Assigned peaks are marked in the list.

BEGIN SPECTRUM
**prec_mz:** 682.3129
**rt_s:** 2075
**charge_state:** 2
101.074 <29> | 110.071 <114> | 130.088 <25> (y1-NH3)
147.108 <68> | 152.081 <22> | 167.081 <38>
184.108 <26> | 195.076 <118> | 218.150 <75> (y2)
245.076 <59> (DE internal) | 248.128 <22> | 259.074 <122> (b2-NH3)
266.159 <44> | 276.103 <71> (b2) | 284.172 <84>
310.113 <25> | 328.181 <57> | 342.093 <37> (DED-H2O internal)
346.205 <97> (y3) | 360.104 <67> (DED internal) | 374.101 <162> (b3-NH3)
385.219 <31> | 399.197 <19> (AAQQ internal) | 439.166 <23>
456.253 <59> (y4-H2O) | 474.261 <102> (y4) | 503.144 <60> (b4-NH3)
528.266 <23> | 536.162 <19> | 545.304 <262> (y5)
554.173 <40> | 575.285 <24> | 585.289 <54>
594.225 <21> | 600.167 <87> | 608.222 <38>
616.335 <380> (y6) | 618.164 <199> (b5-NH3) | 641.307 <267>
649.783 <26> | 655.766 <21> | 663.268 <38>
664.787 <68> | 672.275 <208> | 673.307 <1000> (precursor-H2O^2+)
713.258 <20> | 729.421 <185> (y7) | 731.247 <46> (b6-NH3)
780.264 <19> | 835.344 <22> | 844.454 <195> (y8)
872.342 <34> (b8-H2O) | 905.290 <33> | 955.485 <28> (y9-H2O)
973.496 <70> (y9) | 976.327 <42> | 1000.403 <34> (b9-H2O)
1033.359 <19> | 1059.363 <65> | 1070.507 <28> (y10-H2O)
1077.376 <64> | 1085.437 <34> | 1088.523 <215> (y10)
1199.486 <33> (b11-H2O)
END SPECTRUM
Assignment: QM[Oxidation]DEDLAAQQAK
How sure: 0.99
Mods: oxidation on M2
Molecular formula: C54H90N16O23S
Precursor error: +2.0 ppm
Bond coverage: 9 of 11
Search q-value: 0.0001
Residues whose order the peaks leave open: Q1-M2, A11-K12

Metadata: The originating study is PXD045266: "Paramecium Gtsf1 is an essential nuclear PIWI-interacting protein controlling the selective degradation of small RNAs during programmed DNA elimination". Organism(s): Paramecium triaurelia. Sample details: strain: 51; material: whole cells; time: about 1.5 h before onset of autogamy; extract: anti-FLAG immunoprecipitation. Proteins were proteolysed with trypsin. Measurements were performed with LTQ Orbitrap Elite as the instrument.